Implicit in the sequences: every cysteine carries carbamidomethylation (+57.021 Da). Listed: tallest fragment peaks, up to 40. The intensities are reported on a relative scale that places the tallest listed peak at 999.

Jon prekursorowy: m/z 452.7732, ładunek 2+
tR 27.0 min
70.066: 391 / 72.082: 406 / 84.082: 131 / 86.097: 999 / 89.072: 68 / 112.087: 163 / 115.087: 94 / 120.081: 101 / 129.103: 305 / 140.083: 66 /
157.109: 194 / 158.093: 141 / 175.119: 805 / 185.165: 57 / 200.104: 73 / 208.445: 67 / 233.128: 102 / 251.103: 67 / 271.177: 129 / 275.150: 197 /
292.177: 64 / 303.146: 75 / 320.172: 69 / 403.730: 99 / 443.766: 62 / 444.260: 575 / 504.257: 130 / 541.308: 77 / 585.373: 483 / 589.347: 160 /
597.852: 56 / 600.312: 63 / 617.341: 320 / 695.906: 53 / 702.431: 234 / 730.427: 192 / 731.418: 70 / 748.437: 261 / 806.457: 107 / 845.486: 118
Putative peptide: RYPSILR, confident, 99%
Modifications: none | Formula: C41H69N13O10 | Calculated monoisotopic mass: 903.5290 Da | Cleavages seen: 5 of 6 | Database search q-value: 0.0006 | Measured neutral mass: 903.532 Da | Order taken from the database: P3-S4
What each peak is: 70.066 imm. P, 86.097 imm. L/I, 112.087 imm. R-NH3, 157.109 y1-H2O, 158.093 y1-NH3, 175.119 y1, 271.177 y2-NH3, 292.177 a2, 303.146 b2-NH3, 320.172 b2, 443.766 precursor-H2O++, 444.260 precursor-NH3++, 504.257 b4, 585.373 y5, 589.347 a5, 600.312 b5-NH3, 617.341 b5, 702.431 a6, 730.427 b6, 748.437 y6

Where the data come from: Sample organism: Burkholderia sp. H5.7(2011). The sample: strain: SRS-46; genome: SAMN08567954; material: cells; treatment: untreated (no uranium); dose: 0 µM uranium; time: 1 day; medium: 4 M medium with 0.04% yeast extract. For digestion, trypsin was used. Data acquired on Q Exactive.